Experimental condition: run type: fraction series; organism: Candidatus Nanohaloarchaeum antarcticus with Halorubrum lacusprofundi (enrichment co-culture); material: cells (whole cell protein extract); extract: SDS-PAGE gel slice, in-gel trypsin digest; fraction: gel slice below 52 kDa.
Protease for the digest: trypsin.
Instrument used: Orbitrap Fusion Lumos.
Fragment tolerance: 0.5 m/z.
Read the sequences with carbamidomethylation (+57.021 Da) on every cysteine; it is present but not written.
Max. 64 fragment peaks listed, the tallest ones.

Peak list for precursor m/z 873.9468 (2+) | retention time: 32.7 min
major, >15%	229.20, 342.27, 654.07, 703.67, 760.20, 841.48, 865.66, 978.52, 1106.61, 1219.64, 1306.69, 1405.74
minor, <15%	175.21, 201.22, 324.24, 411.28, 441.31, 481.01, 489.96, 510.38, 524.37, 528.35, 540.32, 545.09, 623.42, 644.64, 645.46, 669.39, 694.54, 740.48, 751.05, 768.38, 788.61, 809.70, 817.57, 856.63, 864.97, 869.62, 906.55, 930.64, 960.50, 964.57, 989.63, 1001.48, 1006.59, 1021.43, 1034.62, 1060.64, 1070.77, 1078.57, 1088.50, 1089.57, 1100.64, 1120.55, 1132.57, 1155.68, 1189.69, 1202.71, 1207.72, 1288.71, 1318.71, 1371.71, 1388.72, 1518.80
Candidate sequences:
- EVLVSLQHTAEYAMR - confident, 99%
Theoretical neutral mass: 1745.8771 Da | Precursor error: +1.1 ppm | Intensity explained: 80% | Precursor neutral mass: 1745.879 Da
Labelled peaks:
mz,ion
175.21,y1
540.32,y4
669.39,y5
740.48,y6
841.48,y7
978.52,y8
489.96,y8²⁺
1106.61,y9
1219.64,y10
1306.69,y11
654.07,y11²⁺
1405.74,y12
703.67,y12²⁺
1518.80,y13
760.20,y13²⁺
809.70,y14²⁺
229.20,b2
342.27,b3
441.31,b4
528.35,b5
906.55,b8
1078.57,b10
1207.72,b11
960.50,y8-H2O
1088.50,y9-H2O
1089.57,y9-NH3
545.09,y9-H2O²⁺
1202.71,y10-NH3
1288.71,y11-H2O
1388.72,y12-NH3
324.24,b3-H2O
510.38,b5-H2O
623.42,b6-H2O
989.63,b9-H2O
1060.64,b10-H2O
1189.69,b11-H2O
201.22,a2
864.97,precursor-H2O²⁺